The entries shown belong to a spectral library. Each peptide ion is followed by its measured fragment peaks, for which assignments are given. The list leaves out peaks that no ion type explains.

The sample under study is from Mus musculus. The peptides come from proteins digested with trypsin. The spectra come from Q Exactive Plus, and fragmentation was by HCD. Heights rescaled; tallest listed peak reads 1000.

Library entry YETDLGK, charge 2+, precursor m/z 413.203
> 74.06[123] = imm T
> 84.04[114] = imm E-H2O
> 84.08[171] = imm K-NH3
> 86.10[375] = imm L/I
> 102.06[58] = imm E
> 129.10[227] = y1-H2O
> 130.09[82] = y1-NH3
> 136.08[1000] = imm Y
> 147.11[135] = y1
> 186.12[40] = y2-H2O
> 204.13[163] = y2
> 265.12[175] = a2
> 293.11[45] = b2
> 317.22[126] = y3
> 533.29[134] = y5
> 644.32[41] = y6-H2O
> 662.34[101] = y6
ID confidence: 95%

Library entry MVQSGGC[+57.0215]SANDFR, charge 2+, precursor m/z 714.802
> 101.07[493] = imm Q
> 104.05[194] = imm M
> 120.08[128] = imm F
> 133.04[77] = imm C(cam)
> 175.12[515] = y1
> 203.12[908] = a2
> 228.13[170] = internal VQ
> 231.12[268] = b2
> 322.19[1000] = y2
> 359.17[154] = b3
> 551.25[76] = y4
> 590.74[328] = y11-H2O^2+
> 622.29[217] = y5
> 709.32[276] = y6
> 983.39[597] = y9
> 1070.43[988] = y10
> 1198.49[378] = y11
ID confidence: 99%

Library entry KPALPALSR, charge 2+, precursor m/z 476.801
> 70.07[450] = imm P
> 84.08[813] = imm K-NH3
> 86.10[1000] = imm L/I
> 175.12[248] = y1
> 226.15[69] = b2
> 282.18[95] = internal PAL
> 543.33[309] = y5
> 656.41[77] = y6
> 727.45[131] = y7
> 824.50[263] = y8
ID confidence: 99%

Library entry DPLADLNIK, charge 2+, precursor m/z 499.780
> 70.07[474] = imm P
> 84.08[73] = imm K-NH3
> 86.10[1000] = imm L/I
> 129.10[80] = y1-H2O
> 130.09[68] = y1-NH3
> 147.11[118] = y1
> 183.15[91] = internal PL-CO
> 185.09[374] = a2
> 211.14[53] = internal PL
> 213.09[303] = b2
> 228.13[81] = internal LN
> 260.20[70] = y2
> 300.16[70] = internal LAD
> 326.17[105] = b3
> 343.16[85] = internal DLN
> 374.24[90] = y3
> 414.20[128] = internal ADLN
> 442.26[65] = y8^2+
> 487.32[185] = y4
> 602.35[165] = y5
> 673.39[441] = y6
> 786.47[211] = y7
ID confidence: 99%